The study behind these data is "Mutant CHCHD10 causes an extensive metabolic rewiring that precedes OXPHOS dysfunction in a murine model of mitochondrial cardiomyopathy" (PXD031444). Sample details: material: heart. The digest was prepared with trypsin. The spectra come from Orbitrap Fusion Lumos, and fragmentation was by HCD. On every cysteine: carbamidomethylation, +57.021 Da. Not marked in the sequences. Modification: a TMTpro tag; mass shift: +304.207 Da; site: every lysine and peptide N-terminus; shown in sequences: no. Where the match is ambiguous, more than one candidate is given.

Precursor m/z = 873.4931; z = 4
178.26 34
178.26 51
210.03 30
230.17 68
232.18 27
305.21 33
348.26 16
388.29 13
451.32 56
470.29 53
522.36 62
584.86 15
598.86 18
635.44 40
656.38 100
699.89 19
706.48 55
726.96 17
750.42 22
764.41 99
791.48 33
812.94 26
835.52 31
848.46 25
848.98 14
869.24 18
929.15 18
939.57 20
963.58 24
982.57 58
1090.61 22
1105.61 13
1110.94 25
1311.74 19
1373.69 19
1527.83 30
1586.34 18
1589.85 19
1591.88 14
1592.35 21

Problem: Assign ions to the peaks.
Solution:
y1: 451.32
y2: 522.36
y3: 635.44
y4: 706.48
y5: 835.52
y6: 963.58
y8 2+: 726.96
y9 2+: 791.48
y10 2+: 848.98
y13 2+: 982.57
y15 2+: 1090.61
b3: 939.57
b3 2+: 470.29
b6 2+: 598.86
b7: 1311.74
b7 2+: 656.38
b8 2+: 699.89
b9: 1527.83
b9 2+: 764.41
b10 2+: 812.94
b11 2+: 848.46
b18 3+: 929.15
parent-NH3 4+: 869.24
tag ion: 305.21

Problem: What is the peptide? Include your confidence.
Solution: SKDSGLDSEPAVDEGKQEALAK 0.99

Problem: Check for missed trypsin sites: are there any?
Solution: Cleavage did not occur after K2 and K16; the total is 2.

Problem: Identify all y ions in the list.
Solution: y1, y2, y3, y4, y5, y6, y8, y9, y10, y13 and y15.

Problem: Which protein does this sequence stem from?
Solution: Alpha-protein kinase 3 (Alpk3, Q924C5), residues 1219 to 1240.

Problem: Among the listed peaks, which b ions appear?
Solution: b3, b6, b7, b8, b9, b10, b11 and b18.